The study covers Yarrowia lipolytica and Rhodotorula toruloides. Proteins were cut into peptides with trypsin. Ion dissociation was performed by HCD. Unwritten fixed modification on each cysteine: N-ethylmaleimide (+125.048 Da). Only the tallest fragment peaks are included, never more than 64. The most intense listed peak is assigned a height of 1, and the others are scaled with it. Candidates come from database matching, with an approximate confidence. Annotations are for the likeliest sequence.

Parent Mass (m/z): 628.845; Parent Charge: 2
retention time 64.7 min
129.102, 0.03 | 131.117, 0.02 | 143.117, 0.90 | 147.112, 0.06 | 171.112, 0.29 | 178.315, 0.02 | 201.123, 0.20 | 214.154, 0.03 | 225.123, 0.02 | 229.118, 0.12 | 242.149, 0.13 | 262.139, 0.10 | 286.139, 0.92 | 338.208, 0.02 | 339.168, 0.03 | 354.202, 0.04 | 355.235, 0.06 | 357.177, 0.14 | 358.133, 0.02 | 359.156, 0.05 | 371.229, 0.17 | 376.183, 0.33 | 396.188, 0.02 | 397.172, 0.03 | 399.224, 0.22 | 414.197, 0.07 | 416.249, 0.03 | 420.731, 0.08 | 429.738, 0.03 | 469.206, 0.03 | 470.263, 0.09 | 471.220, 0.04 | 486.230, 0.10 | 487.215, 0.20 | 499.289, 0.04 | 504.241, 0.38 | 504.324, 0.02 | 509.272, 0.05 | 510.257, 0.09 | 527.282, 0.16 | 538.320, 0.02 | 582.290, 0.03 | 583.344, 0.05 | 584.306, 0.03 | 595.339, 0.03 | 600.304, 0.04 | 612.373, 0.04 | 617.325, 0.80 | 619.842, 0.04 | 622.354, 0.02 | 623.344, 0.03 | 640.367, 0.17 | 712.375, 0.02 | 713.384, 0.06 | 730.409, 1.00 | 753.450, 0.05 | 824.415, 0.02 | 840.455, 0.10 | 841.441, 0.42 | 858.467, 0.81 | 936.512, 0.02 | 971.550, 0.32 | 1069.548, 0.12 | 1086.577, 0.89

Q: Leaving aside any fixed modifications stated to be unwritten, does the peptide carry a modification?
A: The answer is no.

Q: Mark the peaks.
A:
730.409 y6
286.139 b3
143.117 a2
1086.577 y9
858.467 y7
617.325 y5
841.441 y7-NH3
504.241 y4
376.183 y3
971.550 y8
171.112 b2
399.224 b4
487.215 y4-NH3
201.123 int ID-CO
640.367 b6
371.229 a4
527.282 b5
357.177 int DLQ
242.149 int LQ
229.118 int ID
1069.548 y9-NH3
840.455 y7-H2O
262.139 y2
486.230 y4-H2O
470.263 int IDLQ
510.257 b5-NH3
420.731 y7-H2O(2+)
147.112 y1
355.235 int LQL
713.384 y6-NH3
509.272 b5-H2O
359.156 y3-NH3
753.450 b7
619.842 parent-H2O(2+)
600.304 y5-NH3
612.373 a6
471.220 int LQND
499.289 a5
623.344 b6-NH3
129.102 y1-H2O
214.154 int LQ-CO
429.738 y7(2+)
622.354 b6-H2O
358.133 int QND

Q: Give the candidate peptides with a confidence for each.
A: GIDLQLLQNDK
Confidence in the match: 99%
Next best: none

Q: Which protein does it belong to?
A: serine--tRNA ligase (RHTO0S_05e07316g, A0A061B197, Rhodotorula toruloides), residues 2 to 12 (not unique: other genes encoding it, 2).